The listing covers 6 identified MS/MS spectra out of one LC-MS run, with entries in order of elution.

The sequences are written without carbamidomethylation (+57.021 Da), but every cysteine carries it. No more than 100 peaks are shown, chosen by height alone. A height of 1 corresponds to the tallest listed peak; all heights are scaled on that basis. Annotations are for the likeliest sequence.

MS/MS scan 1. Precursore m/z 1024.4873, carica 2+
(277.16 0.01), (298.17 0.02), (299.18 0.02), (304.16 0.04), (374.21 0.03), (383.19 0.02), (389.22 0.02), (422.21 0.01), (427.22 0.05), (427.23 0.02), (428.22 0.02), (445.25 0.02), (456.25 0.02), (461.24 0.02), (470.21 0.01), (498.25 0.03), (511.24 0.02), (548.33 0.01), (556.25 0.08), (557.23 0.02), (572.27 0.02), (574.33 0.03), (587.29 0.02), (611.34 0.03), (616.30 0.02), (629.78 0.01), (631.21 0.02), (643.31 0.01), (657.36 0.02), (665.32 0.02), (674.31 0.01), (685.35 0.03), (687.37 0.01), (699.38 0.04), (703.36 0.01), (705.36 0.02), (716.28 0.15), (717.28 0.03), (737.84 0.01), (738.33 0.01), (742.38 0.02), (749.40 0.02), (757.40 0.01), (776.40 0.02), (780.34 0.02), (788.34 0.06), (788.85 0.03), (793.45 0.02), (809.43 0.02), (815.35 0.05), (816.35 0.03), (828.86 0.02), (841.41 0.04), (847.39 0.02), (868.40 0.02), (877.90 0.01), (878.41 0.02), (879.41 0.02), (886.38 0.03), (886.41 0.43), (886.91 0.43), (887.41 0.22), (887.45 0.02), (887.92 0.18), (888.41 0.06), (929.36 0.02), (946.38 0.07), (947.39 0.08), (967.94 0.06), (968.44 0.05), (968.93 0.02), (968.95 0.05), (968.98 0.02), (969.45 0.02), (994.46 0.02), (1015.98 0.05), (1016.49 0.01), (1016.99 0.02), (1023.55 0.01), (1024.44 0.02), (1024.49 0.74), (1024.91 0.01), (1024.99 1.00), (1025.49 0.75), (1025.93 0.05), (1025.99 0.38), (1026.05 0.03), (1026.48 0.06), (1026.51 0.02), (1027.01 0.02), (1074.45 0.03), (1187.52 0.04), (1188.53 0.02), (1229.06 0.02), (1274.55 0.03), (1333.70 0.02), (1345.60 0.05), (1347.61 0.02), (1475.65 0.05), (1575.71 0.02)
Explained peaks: 277.16 = b2, 304.16 = y2, 374.21 = b3, 556.25 = y4, 716.28 = y5, 717.28 = y5 isotope, 742.38 = b7-H2O, 788.34 = y13++, 815.35 = y6, 816.35 = y6 isotope, 828.86 = y14-H2O++, 877.90 = y15-NH3++, 878.41 = y15-NH3++ isotope, 886.41 = y15++, 886.91 = y15++ isotope, 887.41 = y15++ 2nd isotope, 887.92 = y15++ 3rd isotope, 929.36 = y7-NH3, 946.38 = y7, 947.39 = y7 isotope, 967.94 = y16++, 968.44 = y16++ isotope, 968.95 = y16++ 2nd isotope, 969.45 = y16++ 3rd isotope, 1015.98 = prec-NH3++, 1016.49 = prec-NH3++ isotope, 1016.99 = prec-NH3++ 2nd isotope, 1024.49 = prec++, 1024.99 = prec++ isotope, 1025.49 = prec++ 2nd isotope, 1025.99 = prec++ 3rd isotope, 1074.45 = y8, 1187.52 = y9, 1188.53 = y9 isotope, 1575.71 = y13
Best hit: IYPVSEATLQMVCHDER, very high, 99%
Residues the ladder does not order: S5-T8, H14-D15, E16-R17

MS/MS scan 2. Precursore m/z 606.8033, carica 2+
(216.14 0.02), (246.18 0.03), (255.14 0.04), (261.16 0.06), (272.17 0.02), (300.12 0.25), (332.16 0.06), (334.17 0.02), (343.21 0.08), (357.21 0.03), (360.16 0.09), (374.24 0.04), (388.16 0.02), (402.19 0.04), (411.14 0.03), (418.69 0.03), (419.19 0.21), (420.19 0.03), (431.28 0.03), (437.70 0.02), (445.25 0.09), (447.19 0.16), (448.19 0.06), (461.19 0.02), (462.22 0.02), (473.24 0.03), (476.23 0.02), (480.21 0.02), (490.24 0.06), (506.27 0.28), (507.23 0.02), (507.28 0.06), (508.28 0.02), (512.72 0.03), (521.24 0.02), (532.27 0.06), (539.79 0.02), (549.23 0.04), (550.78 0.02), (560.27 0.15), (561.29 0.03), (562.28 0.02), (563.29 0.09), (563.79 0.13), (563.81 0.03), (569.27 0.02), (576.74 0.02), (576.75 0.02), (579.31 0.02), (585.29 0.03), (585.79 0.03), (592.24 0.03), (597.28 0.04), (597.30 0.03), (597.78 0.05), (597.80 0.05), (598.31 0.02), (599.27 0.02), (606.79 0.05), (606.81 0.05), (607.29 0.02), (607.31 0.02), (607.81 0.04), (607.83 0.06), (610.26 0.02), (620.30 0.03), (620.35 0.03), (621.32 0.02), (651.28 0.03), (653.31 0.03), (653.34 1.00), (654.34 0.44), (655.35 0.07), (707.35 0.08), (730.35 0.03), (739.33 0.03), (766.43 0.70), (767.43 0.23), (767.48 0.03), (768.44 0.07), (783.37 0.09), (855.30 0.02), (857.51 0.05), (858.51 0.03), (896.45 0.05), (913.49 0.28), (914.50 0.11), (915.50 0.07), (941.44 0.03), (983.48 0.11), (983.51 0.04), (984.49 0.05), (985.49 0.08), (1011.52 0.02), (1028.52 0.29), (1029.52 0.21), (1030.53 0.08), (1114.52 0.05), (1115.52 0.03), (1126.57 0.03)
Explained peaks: 255.14 = y2-NH3, 261.16 = FI internal, 272.17 = y2, 300.12 = b3, 332.16 = YAP internal, 343.21 = y3, 360.16 = PDF internal, 419.19 = a4, 420.19 = a4 isotope, 447.19 = b4, 448.19 = b4 isotope, 473.24 = PDFI internal, 506.27 = y4, 507.28 = y4 isotope, 508.28 = y4 2nd isotope, 532.27 = a5, 560.27 = b5, 563.29 = y9++, 597.80 = prec-H2O++, 620.30 = PDFIF internal, 653.34 = y5, 654.34 = y5 isotope, 655.35 = y5 2nd isotope, 707.35 = b6, 766.43 = y6, 767.43 = y6 isotope, 768.44 = y6 2nd isotope, 783.37 = PDFIFY internal, 896.45 = y7-NH3, 913.49 = y7, 914.50 = y7 isotope, 915.50 = y7 2nd isotope, 941.44 = b8, 1028.52 = y8, 1029.52 = y8 isotope, 1030.53 = y8 2nd isotope
Best hit: SPDFIFYAPR, very high, 99%
Residues the ladder does not order: P9-R10

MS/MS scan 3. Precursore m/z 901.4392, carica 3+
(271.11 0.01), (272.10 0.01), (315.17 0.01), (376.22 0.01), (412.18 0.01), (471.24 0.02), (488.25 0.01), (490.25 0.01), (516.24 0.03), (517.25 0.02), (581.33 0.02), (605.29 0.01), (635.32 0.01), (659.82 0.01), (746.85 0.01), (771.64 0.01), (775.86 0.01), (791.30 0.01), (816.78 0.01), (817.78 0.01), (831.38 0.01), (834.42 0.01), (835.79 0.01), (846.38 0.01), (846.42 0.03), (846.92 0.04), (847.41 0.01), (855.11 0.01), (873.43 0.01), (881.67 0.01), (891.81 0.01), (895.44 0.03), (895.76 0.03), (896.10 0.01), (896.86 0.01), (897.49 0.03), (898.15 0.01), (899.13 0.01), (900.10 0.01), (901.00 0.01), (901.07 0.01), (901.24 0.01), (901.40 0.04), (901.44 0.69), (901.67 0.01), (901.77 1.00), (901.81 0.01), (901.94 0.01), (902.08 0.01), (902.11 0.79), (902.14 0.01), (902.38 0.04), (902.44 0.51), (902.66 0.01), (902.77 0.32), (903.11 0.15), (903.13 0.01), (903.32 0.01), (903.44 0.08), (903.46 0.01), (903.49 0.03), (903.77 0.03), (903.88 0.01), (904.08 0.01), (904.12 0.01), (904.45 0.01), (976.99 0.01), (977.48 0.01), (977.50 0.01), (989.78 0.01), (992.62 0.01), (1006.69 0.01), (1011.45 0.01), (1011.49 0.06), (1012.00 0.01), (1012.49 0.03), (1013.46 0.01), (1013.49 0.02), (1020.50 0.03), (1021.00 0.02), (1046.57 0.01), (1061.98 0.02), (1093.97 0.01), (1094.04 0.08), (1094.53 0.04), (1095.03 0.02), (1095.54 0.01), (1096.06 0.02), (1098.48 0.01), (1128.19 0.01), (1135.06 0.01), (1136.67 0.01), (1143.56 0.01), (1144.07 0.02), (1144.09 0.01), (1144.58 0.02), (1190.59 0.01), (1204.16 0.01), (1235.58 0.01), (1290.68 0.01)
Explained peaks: 271.11 = b4-H2O, 315.17 = SQV internal, 488.25 = a6, 516.24 = b6, 581.33 = y5, 746.85 = b14++, 834.42 = y22+++, 846.38 = b9-H2O, 846.42 = b16++, 846.92 = b16++ isotope, 847.41 = b16++ 2nd isotope, 895.44 = prec-H2O+++, 901.44 = prec+++, 901.77 = prec+++ isotope, 976.99 = y17++, 977.48 = y17++ isotope, 1011.49 = y9, 1012.00 = y18-NH3++, 1012.49 = y9 isotope, 1013.49 = y9 2nd isotope, 1020.50 = y18++, 1021.00 = y18++ isotope, 1094.04 = y19++, 1094.53 = y19++ isotope, 1095.03 = y19++ 2nd isotope, 1095.54 = y19++ 3rd isotope, 1135.06 = y20-NH3++, 1143.56 = y20++, 1144.07 = y20++ isotope
Best hit: SGGSQVFSNIEKEEAKPMSDFLSSK, high, 90%
Residues the ladder does not order: S1-G3, S4-Q5, N9-E14, A15-K16, P17-D20, F21-K25

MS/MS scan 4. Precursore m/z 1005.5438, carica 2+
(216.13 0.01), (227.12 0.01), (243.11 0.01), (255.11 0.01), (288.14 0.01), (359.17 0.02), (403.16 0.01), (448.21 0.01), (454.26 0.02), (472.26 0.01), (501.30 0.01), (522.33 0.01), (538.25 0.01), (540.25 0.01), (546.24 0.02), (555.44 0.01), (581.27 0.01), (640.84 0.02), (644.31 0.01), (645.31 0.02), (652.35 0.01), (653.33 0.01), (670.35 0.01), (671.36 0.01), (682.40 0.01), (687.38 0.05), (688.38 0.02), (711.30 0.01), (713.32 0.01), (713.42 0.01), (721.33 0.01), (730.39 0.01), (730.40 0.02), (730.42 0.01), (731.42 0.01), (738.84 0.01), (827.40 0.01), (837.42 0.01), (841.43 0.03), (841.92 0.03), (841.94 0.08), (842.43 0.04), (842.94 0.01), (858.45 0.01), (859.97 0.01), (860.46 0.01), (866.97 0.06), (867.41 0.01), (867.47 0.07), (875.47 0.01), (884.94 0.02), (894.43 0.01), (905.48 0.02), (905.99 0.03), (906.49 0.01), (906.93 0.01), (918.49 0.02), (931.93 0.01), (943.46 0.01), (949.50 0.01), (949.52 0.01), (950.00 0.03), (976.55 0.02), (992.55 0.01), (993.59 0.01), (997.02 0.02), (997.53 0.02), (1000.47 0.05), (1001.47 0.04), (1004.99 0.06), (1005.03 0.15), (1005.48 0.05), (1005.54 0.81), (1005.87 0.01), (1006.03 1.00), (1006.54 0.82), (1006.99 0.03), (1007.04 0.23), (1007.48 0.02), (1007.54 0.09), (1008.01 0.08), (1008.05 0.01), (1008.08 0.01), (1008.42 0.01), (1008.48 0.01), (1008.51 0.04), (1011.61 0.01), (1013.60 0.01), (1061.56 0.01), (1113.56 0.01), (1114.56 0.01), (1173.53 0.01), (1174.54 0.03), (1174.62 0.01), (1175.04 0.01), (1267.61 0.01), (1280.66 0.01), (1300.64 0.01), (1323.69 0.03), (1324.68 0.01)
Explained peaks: 359.17 = PFN internal, 670.35 = b6-NH3, 687.38 = b6, 688.38 = b6 isotope, 841.43 = y14++, 905.48 = y15++, 905.99 = y15++ isotope, 906.49 = y15++ 2nd isotope, 918.49 = b16++, 943.46 = y7, 997.02 = prec-NH3++, 997.53 = prec-NH3++ isotope, 1000.47 = y8, 1001.47 = y8 isotope, 1005.54 = prec++, 1006.03 = prec++ isotope, 1006.54 = prec++ 2nd isotope, 1007.04 = prec++ 3rd isotope, 1113.56 = y9, 1114.56 = y9 isotope, 1323.69 = y11
Best hit: LSKPFNPLLGETYEFVR, high, 90%
Residues the ladder does not order: L1-S2, P4-N6, P7-L8, E11-V16

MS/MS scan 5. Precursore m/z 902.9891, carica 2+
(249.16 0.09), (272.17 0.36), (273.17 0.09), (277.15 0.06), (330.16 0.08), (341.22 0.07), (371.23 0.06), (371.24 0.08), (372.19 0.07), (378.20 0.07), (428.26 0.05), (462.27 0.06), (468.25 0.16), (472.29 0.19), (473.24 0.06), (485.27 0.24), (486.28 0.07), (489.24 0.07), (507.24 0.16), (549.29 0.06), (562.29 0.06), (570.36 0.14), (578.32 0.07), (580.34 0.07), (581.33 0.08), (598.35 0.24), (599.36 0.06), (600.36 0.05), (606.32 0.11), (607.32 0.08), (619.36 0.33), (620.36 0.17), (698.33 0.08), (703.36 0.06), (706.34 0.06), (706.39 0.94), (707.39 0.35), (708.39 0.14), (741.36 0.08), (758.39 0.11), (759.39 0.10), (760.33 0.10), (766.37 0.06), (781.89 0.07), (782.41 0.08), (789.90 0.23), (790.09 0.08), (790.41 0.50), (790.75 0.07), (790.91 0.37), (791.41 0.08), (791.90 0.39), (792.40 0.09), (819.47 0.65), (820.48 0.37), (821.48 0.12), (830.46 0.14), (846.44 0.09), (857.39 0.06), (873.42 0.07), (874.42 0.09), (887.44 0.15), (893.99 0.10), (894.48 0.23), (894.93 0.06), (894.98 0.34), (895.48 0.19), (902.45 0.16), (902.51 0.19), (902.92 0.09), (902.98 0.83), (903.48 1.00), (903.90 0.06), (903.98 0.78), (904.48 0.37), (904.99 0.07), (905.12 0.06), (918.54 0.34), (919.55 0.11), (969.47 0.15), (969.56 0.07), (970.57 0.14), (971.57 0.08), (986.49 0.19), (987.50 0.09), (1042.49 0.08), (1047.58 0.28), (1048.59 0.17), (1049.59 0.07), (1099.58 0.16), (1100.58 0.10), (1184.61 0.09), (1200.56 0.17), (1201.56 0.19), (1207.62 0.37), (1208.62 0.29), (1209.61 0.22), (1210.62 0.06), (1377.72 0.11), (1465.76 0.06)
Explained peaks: 272.17 = y2, 341.22 = b3, 371.24 = y3, 372.19 = LNSG internal, 428.26 = b4, 468.25 = b5-NH3, 472.29 = y4, 485.27 = b5, 486.28 = b5 isotope, 570.36 = a6, 580.34 = b6-H2O, 581.33 = b6-NH3, 598.35 = b6, 599.36 = b6 isotope, 619.36 = y5, 620.36 = y5 isotope, 706.39 = y6, 707.39 = y6 isotope, 708.39 = y6 2nd isotope, 741.36 = b7-NH3, 758.39 = b7, 759.39 = b7 isotope, 789.90 = y14++, 819.47 = y7, 820.48 = y7 isotope, 821.48 = y7 2nd isotope, 846.44 = y15++, 887.44 = b8, 893.99 = prec-H2O++, 894.48 = prec-NH3++, 894.98 = prec-NH3++ isotope, 895.48 = prec-NH3++ 2nd isotope, 902.98 = prec++, 903.48 = prec++ isotope, 903.98 = prec++ 2nd isotope, 904.48 = prec++ 3rd isotope, 918.54 = y8, 919.55 = y8 isotope, 969.47 = b9-NH3, 986.49 = b9, 987.50 = b9 isotope, 1047.58 = y9, 1048.59 = y9 isotope, 1049.59 = y9 2nd isotope, 1099.58 = b10, 1100.58 = b10 isotope, 1207.62 = y10, 1208.62 = y10 isotope, 1209.61 = y10 2nd isotope, 1210.62 = y10 3rd isotope, 1377.72 = y12
Best hit: LLNSGLCEVISFTVPR, very high, 99%
Residues the ladder does not order: P15-R16

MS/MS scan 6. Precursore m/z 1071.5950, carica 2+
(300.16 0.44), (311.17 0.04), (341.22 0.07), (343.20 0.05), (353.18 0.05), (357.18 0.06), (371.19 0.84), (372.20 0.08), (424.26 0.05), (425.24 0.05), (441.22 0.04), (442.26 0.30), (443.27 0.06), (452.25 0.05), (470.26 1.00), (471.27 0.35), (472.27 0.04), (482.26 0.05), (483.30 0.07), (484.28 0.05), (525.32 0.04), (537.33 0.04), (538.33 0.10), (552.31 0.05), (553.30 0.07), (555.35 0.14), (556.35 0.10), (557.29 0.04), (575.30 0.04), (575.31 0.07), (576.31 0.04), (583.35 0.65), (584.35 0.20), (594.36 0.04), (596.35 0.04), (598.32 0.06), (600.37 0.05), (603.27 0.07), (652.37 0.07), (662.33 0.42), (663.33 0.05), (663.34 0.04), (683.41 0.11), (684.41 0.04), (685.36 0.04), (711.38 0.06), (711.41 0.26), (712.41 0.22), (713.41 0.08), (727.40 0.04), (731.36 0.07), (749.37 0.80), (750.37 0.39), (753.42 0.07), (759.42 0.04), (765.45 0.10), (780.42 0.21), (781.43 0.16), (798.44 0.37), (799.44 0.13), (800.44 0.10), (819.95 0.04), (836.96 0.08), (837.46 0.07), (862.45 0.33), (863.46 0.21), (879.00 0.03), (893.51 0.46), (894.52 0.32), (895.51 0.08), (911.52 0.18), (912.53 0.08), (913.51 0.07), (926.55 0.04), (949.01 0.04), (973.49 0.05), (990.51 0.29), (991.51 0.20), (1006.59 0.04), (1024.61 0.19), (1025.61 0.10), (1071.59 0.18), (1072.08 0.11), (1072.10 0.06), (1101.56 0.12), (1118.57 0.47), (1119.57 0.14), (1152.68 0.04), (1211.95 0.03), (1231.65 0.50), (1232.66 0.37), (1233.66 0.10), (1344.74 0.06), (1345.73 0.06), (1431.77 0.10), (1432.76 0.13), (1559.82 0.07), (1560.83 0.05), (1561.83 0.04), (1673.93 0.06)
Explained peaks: 300.16 = b3, 341.22 = VIQ internal, 353.18 = b4-H2O, 371.19 = b4, 372.20 = b4 isotope, 442.26 = y4-H2O, 443.27 = y4-H2O isotope, 452.25 = b5-H2O, 470.26 = b5, 471.27 = b5 isotope, 472.27 = b5 2nd isotope, 483.30 = IIQQ internal, 555.35 = a6, 556.35 = a6 isotope, 557.29 = y5-H2O, 575.30 = y5, 583.35 = b6, 584.35 = b6 isotope, 662.33 = y6, 663.34 = y6 isotope, 711.41 = b7, 712.41 = b7 isotope, 713.41 = b7 2nd isotope, 731.36 = y7-H2O, 749.37 = y7, 750.37 = y7 isotope, 780.42 = y14++, 798.44 = b8, 799.44 = b8 isotope, 800.44 = b8 2nd isotope, 836.96 = y15++, 837.46 = y15++ isotope, 862.45 = y8, 863.46 = y8 isotope, 893.51 = b9-H2O, 894.52 = b9-H2O isotope, 911.52 = b9, 912.53 = b9 isotope, 913.51 = y17-NH3++, 949.01 = y18-NH3++, 973.49 = y9-NH3, 990.51 = y9, 991.51 = y9 isotope, 1006.59 = b10-H2O, 1024.61 = b10, 1025.61 = b10 isotope, 1071.59 = prec++, 1101.56 = y10-NH3, 1118.57 = y10, 1119.57 = y10 isotope, 1152.68 = b11, 1231.65 = y11, 1232.66 = y11 isotope, 1233.66 = y11 2nd isotope, 1344.74 = y12, 1431.77 = y13, 1432.76 = y13 isotope, 1559.82 = y14, 1560.83 = y14 isotope, 1561.83 = y14 2nd isotope
Best hit: DLAAVIQSIIQQISSDELAK, very high, 99%
Residues the ladder does not order: D1-A3, D16-K20

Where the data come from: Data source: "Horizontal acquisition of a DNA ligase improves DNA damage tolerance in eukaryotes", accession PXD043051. Source species: Adineta vaga. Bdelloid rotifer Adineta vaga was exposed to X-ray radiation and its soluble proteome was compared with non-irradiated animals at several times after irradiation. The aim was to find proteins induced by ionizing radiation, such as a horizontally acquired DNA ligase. Conditions of this sample: material: whole animal soluble protein extract. Enzyme used for proteolysis: trypsin. For these measurements the instrument was timsTOF Pro.